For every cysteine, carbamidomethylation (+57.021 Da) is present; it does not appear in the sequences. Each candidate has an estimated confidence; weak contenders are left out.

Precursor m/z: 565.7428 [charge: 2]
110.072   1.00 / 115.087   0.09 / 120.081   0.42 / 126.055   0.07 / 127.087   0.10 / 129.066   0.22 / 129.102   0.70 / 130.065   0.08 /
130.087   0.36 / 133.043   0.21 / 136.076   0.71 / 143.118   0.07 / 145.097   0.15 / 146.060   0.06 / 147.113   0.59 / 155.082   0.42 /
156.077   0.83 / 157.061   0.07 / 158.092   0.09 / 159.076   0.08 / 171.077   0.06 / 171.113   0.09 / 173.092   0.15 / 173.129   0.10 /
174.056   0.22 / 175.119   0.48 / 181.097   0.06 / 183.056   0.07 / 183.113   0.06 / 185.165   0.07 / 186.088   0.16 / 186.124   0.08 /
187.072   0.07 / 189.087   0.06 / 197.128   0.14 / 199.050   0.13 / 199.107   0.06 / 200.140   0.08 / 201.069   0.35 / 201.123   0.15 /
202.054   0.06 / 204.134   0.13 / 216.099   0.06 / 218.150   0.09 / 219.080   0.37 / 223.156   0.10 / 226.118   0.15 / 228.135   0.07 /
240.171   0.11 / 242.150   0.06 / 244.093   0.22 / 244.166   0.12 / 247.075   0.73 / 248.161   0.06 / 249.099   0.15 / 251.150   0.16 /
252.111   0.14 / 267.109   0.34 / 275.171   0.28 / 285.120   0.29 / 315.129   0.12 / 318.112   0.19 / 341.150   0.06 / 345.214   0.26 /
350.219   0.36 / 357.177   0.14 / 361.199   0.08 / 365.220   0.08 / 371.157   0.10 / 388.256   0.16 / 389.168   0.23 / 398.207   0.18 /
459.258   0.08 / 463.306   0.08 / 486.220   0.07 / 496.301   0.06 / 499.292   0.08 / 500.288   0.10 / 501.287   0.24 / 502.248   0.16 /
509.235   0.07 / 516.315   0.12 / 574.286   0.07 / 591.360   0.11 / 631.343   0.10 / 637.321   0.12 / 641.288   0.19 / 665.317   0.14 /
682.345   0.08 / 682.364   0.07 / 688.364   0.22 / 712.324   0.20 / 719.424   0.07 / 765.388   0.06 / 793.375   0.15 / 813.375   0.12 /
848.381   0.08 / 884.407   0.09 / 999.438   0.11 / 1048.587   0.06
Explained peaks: y_1+ 156.077 | y_2+ 285.120 | y_3+ 398.207 | y_5+ 641.288 | y_6+ 712.324 | y_7+ 813.375 | y_8+ 884.407 | y_9+ 999.438 | b_2+ 247.075 | b_3+ 318.112 | y_2-H2O+ 267.109 | y_4-H2O+ 509.235 | a_2+ 219.080 | internal ANE 315.129 | internal NEL 357.177 | internal NELE 486.220 | imm. H 110.072
Putative IDs:
  MDATANELEH 0.99
Monoisotopic mass: 1129.4710 Da | Mass error: +0.1 ppm | Backbone bonds with an ion: 8 of 9 | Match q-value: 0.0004 | Observed mass: 1129.471 Da | Residues the ladder does not order: N6-E7

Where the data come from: Species in the dataset: Spodoptera frugiperda and Trichoplusia ni. Experimental condition: strain: Sf21; material: cells; extract: tryptic peptides, high pH reversed-phase prefractionated; method: MaxQuant Andromeda peak list, HCD FTMS. Peptides were produced with trypsin as the protease. Fragment peaks have been charge-reduced to 1+ wherever their charge could be determined.